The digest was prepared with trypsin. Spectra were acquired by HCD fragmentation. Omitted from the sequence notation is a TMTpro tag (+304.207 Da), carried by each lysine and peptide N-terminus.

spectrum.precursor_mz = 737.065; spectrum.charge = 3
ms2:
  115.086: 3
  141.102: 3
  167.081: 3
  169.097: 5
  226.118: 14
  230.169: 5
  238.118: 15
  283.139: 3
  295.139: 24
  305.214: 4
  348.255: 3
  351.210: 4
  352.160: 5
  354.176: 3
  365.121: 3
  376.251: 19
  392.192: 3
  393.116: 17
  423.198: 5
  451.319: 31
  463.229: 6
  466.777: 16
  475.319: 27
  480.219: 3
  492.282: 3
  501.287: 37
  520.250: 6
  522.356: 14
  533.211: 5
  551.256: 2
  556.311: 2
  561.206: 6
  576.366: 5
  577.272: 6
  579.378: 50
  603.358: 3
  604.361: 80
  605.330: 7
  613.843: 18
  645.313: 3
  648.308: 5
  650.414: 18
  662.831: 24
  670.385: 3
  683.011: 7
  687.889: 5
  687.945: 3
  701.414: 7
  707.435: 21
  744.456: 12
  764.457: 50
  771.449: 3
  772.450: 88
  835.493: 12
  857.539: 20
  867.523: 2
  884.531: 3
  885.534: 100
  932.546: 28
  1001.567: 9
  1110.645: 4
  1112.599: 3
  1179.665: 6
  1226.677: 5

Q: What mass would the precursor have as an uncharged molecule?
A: 2208.173 Da, from (m/z − 1.00728) × 3.

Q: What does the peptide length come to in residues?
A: It has 17 residues.

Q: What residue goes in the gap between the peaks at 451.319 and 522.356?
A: gap=71.037; residue=alanine (A); residue mass=71.037

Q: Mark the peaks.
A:
885.534  b6
772.450  b5
604.361  b3
579.378  y3
764.457  y6
501.287  y9-H3PO4^2
451.319  y1
932.546  y8
475.319  b2
662.831  y11^2
707.435  y5
857.539  a6
376.251  b1
613.843  y11-H3PO4^2
650.414  y4
393.116  internal-PQS[Phospho]
466.777  y8^2
226.118  internal-PQ
522.356  y2
744.456  a5
835.493  y7
1001.567  y9-H3PO4
701.414  b4
1179.665  b9-H3PO4
561.206  internal-PQS[Phospho]PA
576.366  a3
169.097  internal-PA
1226.677  y11-H3PO4
305.214  cleaved tag
1110.645  b8
141.102  internal-PA-CO
354.176  internal-PAGGA
348.255  a1
670.385  y12-H3PO4^2
283.139  internal-PAGG
867.523  b6-H2O

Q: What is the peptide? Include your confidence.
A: AVEPALPQS[Phospho]PAGGAGAK [0.99]